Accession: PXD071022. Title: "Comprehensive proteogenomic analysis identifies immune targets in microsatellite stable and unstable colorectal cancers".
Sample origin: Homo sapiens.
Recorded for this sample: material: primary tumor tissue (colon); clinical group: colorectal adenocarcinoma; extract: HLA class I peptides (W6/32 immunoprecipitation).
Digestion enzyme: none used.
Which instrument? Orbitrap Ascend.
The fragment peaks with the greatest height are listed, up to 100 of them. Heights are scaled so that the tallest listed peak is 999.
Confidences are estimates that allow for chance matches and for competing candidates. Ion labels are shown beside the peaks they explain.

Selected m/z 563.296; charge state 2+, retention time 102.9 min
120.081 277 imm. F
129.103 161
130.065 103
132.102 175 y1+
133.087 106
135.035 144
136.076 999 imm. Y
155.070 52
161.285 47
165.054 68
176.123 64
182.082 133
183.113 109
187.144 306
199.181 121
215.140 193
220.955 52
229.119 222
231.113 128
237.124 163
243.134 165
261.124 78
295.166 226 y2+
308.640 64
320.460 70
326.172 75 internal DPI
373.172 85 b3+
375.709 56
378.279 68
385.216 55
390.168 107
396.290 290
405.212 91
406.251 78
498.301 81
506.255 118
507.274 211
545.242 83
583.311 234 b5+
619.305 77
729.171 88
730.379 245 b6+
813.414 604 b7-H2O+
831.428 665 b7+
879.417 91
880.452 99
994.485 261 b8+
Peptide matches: {"KEDPIFTYL": "almost certain, 99%"}
Elemental formula: C54H80N10O16 | Explained intensity: 48% | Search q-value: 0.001 | Source protein: Tetratricopeptide repeat protein 17 (TTC17, Q96AE7) | Position in protein: 192-200 | Taxon: Homo sapiens